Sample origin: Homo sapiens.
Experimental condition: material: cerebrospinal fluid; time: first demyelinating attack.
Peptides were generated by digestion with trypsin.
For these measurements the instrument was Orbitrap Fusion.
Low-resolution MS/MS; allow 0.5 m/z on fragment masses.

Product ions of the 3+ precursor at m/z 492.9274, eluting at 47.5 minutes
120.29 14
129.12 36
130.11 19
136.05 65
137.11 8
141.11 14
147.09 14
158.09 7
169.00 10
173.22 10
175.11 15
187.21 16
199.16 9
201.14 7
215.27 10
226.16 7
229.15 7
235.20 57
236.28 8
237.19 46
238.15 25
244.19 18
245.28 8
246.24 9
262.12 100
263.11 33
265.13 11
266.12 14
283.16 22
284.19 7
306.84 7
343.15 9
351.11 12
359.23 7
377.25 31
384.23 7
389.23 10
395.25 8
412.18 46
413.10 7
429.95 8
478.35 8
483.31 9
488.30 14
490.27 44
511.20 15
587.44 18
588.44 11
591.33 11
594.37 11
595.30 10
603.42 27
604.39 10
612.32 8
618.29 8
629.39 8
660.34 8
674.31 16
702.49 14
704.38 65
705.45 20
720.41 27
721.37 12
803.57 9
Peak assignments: y1 +R at 175.11; y2 +S at 262.12; y3 +D at 377.25; y4 +L at 490.27; y5 +L at 603.42; y6 +T at 704.38; y7 +V at 803.57; b6 at 674.31; y1-NH3 at 158.09; y3-H2O at 359.23; a2 at 235.20; Imm-Y at 136.05; y5 iso1 at 604.39; y6 iso1 at 705.45
Assignment: VYPANEVTLLDSR
Estimated confidence: 0.99
Runners-up: none close
Modified residues: none
Calculated monoisotopic mass: 1475.7620 Da
Explained intensity: 41%
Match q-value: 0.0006
Source protein: Ephrin type-A receptor 4 (EPHA4, P54764)
Species: Homo sapiens
Observed mass: 1475.760 Da